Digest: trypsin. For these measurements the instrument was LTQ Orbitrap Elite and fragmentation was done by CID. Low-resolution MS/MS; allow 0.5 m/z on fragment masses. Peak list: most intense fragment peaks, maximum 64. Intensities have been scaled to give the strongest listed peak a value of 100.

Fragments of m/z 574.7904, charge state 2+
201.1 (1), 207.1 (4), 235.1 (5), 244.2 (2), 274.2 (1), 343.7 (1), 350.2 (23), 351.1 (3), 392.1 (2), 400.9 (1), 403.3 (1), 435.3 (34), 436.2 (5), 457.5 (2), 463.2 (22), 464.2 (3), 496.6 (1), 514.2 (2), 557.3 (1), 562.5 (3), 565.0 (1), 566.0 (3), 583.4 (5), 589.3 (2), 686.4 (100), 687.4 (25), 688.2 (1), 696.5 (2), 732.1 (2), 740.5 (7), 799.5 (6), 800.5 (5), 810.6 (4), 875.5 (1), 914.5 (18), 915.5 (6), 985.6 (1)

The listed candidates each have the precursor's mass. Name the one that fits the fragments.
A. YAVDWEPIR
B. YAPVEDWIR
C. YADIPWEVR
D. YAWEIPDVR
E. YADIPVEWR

Candidate C. b and y ions that find a matching peak: 6 for A, 5 for B, 13 for C, 6 for D and 10 for E.

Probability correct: 99%
Fragment ions:
- 274.2: y_2
- 403.3: y_3
- 589.3: y_4
- 686.4: y_5
- 799.5: y_6
- 914.5: y_7
- 235.1: b_2
- 350.2: b_3
- 463.2: b_4
- 207.1: a_2
- 435.3: a_4
- 566.0: parent-H2O^2+
- 351.1: b_3 M+1
- 464.2: b_4 M+1
- 687.4: y_5 M+1
- 915.5: y_7 M+1